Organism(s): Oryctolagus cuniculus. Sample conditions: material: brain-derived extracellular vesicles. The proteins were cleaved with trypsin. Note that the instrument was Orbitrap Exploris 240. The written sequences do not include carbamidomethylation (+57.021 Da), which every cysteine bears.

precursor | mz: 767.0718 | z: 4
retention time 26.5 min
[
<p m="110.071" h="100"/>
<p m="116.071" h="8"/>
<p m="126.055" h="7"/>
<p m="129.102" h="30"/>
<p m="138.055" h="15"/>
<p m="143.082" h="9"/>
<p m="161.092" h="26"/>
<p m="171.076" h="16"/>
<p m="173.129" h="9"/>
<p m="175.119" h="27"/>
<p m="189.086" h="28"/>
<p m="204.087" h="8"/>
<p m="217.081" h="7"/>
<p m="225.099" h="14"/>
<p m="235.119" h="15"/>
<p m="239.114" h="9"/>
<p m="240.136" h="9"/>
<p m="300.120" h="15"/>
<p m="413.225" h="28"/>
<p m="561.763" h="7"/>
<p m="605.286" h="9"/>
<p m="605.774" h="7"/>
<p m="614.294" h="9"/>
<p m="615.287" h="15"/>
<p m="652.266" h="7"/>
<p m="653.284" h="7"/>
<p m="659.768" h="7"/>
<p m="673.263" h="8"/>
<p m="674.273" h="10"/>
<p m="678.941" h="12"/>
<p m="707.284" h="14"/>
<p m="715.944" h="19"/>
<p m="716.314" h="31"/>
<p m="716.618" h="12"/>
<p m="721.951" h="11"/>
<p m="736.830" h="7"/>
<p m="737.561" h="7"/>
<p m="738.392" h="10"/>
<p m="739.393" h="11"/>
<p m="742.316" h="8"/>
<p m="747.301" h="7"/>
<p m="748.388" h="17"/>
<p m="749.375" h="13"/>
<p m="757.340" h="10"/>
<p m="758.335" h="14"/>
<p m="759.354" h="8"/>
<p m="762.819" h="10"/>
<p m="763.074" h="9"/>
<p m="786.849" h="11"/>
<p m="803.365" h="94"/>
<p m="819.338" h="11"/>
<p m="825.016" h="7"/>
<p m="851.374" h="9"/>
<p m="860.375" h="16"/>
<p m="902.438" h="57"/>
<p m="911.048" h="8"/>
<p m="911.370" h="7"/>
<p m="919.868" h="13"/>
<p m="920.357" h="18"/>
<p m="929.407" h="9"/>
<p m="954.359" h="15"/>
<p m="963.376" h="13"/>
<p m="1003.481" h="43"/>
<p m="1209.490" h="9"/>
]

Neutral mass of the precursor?
The value is 3064.258 Da, the product of (m/z − 1.00728) and 4.

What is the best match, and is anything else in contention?
TSEEEKDCETHFTEDSHTVSTSDTHR
Probability correct: 99%

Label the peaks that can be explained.
110.071 -> imm. H, 161.092 -> a2, 171.076 -> b2-H2O, 175.119 -> y1, 189.086 -> b2, 217.081 -> SE internal, 225.099 -> SH internal, 239.114 -> TH internal, 300.120 -> b3-H2O, 413.225 -> y3, 561.763 -> y10-H2O^2+, 605.286 -> y11-H2O^2+, 605.774 -> y11-NH3^2+, 614.294 -> y11^2+, 615.287 -> y5, 653.284 -> y17^3+, 721.951 -> b18^3+, 747.301 -> b12^2+, 762.819 -> prec-NH3^4+, 763.074 -> prec-NH3^4+ 13C, 786.849 -> y14^2+, 803.365 -> y7, 819.338 -> b7, 851.374 -> y15-H2O^2+, 860.375 -> y15^2+, 902.438 -> y8, 919.868 -> b15^2+, 954.359 -> b16-H2O^2+, 963.376 -> b16^2+, 1003.481 -> y9

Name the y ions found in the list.
y1, y3, y5, y7, y8, y9, y11, y14, y15 and y17.

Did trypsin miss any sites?
1 left uncut: after K6.